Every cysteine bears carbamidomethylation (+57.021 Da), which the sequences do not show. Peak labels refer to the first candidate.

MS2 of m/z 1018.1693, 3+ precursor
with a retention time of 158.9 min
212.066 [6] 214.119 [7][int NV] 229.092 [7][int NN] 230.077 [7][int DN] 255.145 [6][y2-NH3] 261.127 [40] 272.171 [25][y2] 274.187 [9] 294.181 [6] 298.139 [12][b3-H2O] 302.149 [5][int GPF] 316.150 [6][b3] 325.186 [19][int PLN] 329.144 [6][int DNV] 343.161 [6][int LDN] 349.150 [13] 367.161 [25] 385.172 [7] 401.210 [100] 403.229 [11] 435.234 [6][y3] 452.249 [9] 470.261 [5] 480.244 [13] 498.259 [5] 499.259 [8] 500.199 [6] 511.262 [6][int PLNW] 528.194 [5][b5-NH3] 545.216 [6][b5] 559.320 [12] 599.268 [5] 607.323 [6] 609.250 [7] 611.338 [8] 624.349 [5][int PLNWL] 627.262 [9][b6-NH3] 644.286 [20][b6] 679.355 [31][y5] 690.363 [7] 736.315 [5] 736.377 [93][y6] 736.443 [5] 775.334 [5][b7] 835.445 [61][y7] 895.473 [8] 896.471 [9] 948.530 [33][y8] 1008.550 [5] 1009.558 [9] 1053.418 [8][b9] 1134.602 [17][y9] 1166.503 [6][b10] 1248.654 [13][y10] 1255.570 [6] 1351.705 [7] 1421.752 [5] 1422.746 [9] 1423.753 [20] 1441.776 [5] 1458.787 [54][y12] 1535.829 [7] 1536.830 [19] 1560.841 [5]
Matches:
* DSLDNVMDYLVNNTPLNWLVGPFYPR 99%
Modifications: none
Molecular formula: C140H206N34O41S
Mass error: +2.0 ppm
Matched intensity: 53%
Bond coverage: 15 of 25
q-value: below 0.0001
Protein match: Perilipin (plin2, A0A8C4I1R3)
Organism: Dicentrarchus labrax
Neutral mass: 3051.486 Da
Order not fixed by the main ion series: D1-L3, D4-N5, D8-Y9, V11-T14, P15-L16, P22-F23, P25-R26

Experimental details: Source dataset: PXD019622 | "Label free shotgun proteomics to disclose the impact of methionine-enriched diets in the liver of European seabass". The sample under study is from Dicentrarchus labrax. Experimental condition: material: liver; time: 85 days of feeding. The digesting enzyme was trypsin. MS/MS acquired on Q Exactive.